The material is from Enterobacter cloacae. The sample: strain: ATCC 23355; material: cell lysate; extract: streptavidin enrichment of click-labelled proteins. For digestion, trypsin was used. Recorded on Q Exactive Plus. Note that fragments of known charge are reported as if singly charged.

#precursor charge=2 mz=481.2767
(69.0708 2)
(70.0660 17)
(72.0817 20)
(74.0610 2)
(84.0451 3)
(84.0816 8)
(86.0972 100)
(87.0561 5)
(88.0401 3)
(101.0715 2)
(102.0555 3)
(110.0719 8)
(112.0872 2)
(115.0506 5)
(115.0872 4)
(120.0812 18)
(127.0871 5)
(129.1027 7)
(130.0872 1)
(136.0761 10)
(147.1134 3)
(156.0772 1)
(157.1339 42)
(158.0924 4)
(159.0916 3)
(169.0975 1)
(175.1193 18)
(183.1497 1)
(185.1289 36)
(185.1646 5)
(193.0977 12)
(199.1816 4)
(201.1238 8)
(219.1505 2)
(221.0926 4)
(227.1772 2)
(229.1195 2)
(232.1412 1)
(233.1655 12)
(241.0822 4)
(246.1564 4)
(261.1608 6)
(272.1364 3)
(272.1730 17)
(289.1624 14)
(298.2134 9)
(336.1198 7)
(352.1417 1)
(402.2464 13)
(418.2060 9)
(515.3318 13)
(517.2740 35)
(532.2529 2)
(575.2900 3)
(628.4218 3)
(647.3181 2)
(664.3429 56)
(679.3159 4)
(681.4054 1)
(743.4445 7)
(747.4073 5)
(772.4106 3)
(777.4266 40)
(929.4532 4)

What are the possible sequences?
1. ALLFVENR, probability 0.99

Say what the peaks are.
72.0817 imm(V), 84.0451 imm(E-H2O), 86.0972 imm(L/I), 87.0561 imm(N), 102.0555 imm(E), 112.0872 imm(R-NH3), 120.0812 imm(F), 157.1339 a2, 158.0924 y1-NH3, 175.1193 y1, 185.1289 b2, 199.1816 internal LL-CO, 201.1238 internal VE-CO, 227.1772 internal LL, 229.1195 internal VE, 233.1655 internal LF-CO, 261.1608 internal LF, 272.1364 y2-NH3, 289.1624 y2, 298.2134 b3, 418.2060 y3, 517.2740 y4, 647.3181 y5-NH3, 664.3429 y5, 777.4266 y6

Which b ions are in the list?
b2 and b3.

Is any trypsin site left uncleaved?
No site was missed.

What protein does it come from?
ATP-dependent RNA helicase DeaD (deaD, A0A144G6I7), residues 345 to 352.

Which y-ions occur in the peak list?
y1, y2, y3, y4, y5 and y6.